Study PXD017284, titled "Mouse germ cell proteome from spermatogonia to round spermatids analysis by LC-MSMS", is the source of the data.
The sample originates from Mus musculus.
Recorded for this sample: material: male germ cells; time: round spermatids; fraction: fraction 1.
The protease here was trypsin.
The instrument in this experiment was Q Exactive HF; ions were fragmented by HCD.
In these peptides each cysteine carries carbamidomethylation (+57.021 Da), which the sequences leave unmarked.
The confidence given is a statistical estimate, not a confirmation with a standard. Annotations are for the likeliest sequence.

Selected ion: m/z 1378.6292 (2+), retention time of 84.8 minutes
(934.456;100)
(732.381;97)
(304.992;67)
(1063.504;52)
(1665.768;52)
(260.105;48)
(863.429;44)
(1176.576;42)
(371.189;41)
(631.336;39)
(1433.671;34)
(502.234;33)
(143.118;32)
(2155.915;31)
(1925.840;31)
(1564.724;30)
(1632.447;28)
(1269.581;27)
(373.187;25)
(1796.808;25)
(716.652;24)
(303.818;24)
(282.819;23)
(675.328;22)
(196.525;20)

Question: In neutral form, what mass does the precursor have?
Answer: The calculation (m/z − 1.00728) × 2 returns 2755.244 Da.

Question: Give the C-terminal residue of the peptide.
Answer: Lysine (K).

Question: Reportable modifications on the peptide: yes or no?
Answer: No, there is none to report.

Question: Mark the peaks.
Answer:
631.336 y6
732.381 y7
863.429 y8
934.456 y9
1063.504 y10
1176.576 y11
1433.671 y13
1564.724 y14
1665.768 y15
1796.808 y16
1925.840 y17
2155.915 y19
260.105 b3
373.187 b4
502.234 b5
371.189 int. EQL

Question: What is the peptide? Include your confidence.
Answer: {"MAGIEVTEEMTMEQLEAMTGGEQLK": "99%"}

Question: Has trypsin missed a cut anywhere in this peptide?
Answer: None.

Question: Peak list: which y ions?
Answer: y6, y7, y8, y9, y10, y11, y13, y14, y15, y16, y17 and y19.

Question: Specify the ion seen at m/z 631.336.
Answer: The peak at m/z 631.336 is assigned to y6, which represents the last 6 residues (GGEQLK), charge 1+.

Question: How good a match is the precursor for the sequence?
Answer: Error +0.5 ppm vs. calculated m/z 1378.6285.